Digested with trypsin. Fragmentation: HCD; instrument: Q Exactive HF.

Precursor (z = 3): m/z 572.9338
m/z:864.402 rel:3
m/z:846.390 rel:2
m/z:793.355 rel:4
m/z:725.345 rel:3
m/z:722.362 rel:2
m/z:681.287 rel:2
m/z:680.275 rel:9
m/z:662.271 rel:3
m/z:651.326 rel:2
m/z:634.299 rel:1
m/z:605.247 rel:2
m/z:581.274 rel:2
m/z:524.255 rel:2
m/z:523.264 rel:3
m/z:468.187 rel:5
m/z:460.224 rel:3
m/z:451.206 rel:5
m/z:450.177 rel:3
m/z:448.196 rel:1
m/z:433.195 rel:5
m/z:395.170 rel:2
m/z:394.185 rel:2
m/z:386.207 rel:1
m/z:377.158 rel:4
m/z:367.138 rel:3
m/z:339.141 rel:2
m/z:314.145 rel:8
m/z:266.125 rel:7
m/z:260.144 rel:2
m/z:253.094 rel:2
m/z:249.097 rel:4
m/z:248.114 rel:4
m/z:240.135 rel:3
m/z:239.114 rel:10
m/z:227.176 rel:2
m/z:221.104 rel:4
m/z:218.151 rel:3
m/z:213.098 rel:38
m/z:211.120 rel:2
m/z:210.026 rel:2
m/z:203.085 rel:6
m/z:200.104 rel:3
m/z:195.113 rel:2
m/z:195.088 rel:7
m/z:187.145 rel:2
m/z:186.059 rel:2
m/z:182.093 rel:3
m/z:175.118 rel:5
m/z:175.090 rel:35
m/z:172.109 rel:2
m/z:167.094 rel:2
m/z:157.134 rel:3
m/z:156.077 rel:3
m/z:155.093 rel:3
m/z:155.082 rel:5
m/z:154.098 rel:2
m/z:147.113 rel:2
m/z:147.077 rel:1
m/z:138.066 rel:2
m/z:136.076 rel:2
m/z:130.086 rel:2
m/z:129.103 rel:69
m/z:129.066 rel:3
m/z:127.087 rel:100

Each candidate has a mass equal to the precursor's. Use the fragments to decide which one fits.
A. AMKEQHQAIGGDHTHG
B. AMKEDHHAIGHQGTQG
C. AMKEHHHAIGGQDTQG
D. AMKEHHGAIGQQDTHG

The answer is A.

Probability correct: 99%
Fragment ions: 175.090 [a2]; 195.088 [y2-H2O]; 203.085 [b2]; 213.098 [y2]; 314.145 [y3]; 367.138 [GGDH internal]; 377.158 [EQH-H2O internal]; 386.207 [KEQ internal]; 394.185 [QHQ internal]; 395.170 [EQH internal]; 433.195 [y4-H2O]; 451.206 [y4]; 460.224 [b4]; 523.264 [KEQH internal]; 605.247 [y6-H2O]; 662.271 [y7-H2O]; 680.275 [y7]; 725.345 [b6]; 793.355 [y8]; 846.390 [y9-H2O]; 864.402 [y9]